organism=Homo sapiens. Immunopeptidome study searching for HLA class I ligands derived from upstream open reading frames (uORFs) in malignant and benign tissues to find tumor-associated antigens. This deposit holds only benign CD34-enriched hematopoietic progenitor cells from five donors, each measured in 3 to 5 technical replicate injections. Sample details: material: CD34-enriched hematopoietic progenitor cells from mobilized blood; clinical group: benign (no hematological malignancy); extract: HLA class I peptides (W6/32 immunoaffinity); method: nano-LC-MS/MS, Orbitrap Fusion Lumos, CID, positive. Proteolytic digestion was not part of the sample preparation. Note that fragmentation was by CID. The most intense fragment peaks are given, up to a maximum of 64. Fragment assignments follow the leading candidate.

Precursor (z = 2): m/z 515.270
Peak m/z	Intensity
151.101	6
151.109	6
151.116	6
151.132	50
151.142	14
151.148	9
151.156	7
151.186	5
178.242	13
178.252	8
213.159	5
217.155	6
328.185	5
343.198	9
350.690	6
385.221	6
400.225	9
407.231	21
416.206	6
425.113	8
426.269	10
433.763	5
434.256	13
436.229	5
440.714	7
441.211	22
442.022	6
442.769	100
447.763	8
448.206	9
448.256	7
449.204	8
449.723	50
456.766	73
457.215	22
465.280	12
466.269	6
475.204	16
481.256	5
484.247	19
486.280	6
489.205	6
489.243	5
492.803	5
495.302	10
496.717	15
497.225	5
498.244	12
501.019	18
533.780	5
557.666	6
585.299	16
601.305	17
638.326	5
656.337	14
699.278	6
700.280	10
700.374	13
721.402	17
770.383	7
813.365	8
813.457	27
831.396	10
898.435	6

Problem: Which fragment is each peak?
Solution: 385.22 (b3+ +LRD), 585.30 (b5+ +AE), 656.34 (b6+ +A), 770.38 (b7+ +N), 898.44 (b8+ +Q), 449.72 (b8++), 638.33 (b6-H2O+), 440.71 (b8-H2O++), 441.21 (b8-NH3++)

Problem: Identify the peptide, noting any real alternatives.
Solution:
1) LRDAEANQL (prob. 95%)
Probable second peptide in the scan: NRSKDVLVV (2+), giving 217.16 (y2+), 486.28 (b4+), 601.31 (b5+), 700.37 (b6+), 813.46 (b7+)